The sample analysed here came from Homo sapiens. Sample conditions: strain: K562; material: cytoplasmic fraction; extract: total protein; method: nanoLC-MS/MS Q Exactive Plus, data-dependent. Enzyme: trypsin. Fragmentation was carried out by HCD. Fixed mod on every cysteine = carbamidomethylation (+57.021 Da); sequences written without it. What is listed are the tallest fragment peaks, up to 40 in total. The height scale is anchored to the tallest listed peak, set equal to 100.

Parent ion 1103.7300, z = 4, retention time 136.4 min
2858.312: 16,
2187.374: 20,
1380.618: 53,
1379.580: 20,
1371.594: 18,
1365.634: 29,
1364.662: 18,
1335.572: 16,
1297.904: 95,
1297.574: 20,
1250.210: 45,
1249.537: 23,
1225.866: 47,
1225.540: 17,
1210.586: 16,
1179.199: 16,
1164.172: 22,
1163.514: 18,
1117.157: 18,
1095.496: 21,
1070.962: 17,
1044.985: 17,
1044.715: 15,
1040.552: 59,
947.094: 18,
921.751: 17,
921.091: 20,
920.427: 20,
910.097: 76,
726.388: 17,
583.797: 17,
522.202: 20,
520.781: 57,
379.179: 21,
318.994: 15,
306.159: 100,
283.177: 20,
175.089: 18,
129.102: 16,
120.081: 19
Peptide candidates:
1) MAGFDGSAWDEEEEEPPDHQYYNDFPGKEPPLGGVVDMR selected as M+1: 0.60
Precursor neutral mass: 4410.891 Da (M+1 peak)
Assigned peaks: [(120.081, "immonium F"), (175.089, "a2"), (283.177, "int. PGK"), (306.159, "y2"), (520.781, "y10^2+"), (522.202, "b5"), (726.388, "y14^2+"), (910.097, "y24^3+"), (1040.552, "y10"), (1163.514, "y30^3+"), (1225.540, "y31^3+"), (1225.866, "y31^3+ isotope"), (1335.572, "y35^3+")]